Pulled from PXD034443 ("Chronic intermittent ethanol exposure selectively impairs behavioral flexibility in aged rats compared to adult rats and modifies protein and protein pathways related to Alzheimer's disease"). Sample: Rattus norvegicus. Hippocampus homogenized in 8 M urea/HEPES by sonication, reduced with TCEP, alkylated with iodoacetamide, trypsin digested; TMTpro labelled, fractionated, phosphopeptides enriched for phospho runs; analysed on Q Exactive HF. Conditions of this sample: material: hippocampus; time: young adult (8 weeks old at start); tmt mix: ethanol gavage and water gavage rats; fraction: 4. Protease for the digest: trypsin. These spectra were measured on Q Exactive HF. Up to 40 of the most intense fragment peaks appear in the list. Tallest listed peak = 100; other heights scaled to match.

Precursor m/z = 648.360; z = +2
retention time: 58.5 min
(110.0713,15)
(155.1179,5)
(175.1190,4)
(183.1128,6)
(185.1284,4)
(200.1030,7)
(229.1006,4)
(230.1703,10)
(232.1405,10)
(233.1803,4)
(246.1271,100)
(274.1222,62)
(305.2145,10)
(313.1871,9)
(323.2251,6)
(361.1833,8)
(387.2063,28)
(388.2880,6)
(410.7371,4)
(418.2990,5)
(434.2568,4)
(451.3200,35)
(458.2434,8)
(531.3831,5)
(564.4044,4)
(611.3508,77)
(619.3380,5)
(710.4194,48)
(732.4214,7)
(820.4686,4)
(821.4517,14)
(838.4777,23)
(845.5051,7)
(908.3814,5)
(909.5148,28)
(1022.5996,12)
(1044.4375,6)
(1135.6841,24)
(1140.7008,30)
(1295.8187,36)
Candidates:
* C(+57.02)ILAQVC(+57.02)K(+304.21) (prob. 99%)
PTMs: carbamidomethylation on C1, carbamidomethylation on C7 and a TMTpro tag on K8 | Chemical formula: C49[13C]7H99N13[15N]2O15S2 | Theoretical neutral mass: 1294.7062 Da | Bond coverage: 7 of 7 | Neutral mass: 1294.705 Da | Residues whose order the peaks leave open: none
Interpreted peaks:
mz,ion
246.13,a2
611.35,y2
274.12,b2
710.42,y3
451.32,y1
387.21,b3
909.51,y5
1135.68,y7
838.48,y4
821.45,y4-NH3
1022.60,y6
305.21,intact tag
313.19,internal LAQ
458.24,b4
200.10,internal AQ
820.47,y4-H2O
185.13,internal LA